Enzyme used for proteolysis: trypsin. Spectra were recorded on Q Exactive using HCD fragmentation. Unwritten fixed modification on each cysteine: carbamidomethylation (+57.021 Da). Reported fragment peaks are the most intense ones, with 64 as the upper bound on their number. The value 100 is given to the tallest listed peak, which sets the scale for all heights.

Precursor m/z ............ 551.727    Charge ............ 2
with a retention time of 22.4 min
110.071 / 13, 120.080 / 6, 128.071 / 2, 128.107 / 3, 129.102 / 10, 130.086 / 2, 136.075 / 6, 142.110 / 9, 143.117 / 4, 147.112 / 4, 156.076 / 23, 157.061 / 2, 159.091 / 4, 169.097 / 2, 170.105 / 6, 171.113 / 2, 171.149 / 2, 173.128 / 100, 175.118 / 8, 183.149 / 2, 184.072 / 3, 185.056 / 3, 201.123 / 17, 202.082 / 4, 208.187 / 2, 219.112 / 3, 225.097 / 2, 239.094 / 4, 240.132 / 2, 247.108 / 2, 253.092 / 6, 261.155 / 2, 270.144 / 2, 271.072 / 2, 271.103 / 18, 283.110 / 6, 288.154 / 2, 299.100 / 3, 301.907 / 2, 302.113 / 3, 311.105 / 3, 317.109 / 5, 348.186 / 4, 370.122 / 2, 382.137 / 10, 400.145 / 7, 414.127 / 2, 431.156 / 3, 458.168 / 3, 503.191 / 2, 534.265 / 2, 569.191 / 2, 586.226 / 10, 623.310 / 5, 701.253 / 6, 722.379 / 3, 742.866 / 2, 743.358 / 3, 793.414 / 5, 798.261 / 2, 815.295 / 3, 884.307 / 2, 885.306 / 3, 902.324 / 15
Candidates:
  SLSNDWEDH	99%
Modifications: none
Chemical formula: C46H63N13O19
Theoretical neutral mass: 1101.4363 Da
Share of listed intensity explained: 66%
Cleavages seen: 7 of 8
Observed mass: 1101.439 Da
Specificity: one end was not made by the enzyme
Order not shown by the fragments: S1-L2
Peak annotations: 110.071 [immonium H] | 156.076 [y1] | 159.091 [immonium W] | 173.128 [a2] | 184.072 [internal-SN-H2O] | 201.123 [b2] | 202.082 [internal-SN] | 253.092 [y2-H2O] | 270.144 [b3-H2O] | 271.103 [y2] | 288.154 [b3] | 299.100 [internal-SND-H2O] | 302.113 [internal-DW] | 317.109 [internal-SND] | 382.137 [y3-H2O] | 400.145 [y3] | 431.156 [internal-DWE] | 503.191 [internal-SNDW] | 586.226 [y4] | 701.253 [y5] | 798.261 [y6-NH3] | 815.295 [y6] | 884.307 [y7-H2O] | 885.306 [y7-NH3] | 902.324 [y7]